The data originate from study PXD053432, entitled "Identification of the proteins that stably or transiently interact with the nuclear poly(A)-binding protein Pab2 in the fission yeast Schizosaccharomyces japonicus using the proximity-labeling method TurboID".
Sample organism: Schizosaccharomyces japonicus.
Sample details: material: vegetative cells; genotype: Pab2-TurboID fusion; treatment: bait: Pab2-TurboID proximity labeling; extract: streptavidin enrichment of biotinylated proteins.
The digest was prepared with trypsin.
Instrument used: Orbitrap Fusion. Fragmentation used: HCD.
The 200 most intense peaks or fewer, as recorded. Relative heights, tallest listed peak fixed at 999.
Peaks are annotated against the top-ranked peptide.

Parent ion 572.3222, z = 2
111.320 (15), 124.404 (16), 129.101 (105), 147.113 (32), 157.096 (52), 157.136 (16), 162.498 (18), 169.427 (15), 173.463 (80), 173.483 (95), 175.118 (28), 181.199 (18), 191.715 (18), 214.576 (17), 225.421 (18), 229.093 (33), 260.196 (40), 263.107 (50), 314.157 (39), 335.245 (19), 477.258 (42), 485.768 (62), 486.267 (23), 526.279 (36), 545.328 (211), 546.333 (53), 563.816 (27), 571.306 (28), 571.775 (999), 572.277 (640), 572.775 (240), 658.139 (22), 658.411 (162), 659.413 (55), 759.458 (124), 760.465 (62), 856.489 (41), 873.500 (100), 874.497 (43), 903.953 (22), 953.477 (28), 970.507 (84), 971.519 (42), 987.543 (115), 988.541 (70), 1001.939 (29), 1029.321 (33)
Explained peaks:
ion	m/z
a2	129.101
y1	147.113
b2	157.096
NN internal	229.093
y2	260.196
y5	545.328
y5 isotope	546.333
y6	658.411
y6 isotope	659.413
y7	759.458
y7 isotope	760.465
y8	873.500
y8 isotope	874.497
y9	987.543
y9 isotope	988.541
Best hit: GVNNTIGEVLK
Confidence in the match: 99%
Runners-up: nothing close
Modifications: none; Elemental formula: C49H86N14O17; Error: +0.3 ppm; Bonds covered: 7 of 10; Protein: Inosine-5'-monophosphate dehydrogenase (gua1, B6K0A5); Protein positions: 129-139; Neutral mass: 1142.630 Da; Peptide ends: one end was not made by the enzyme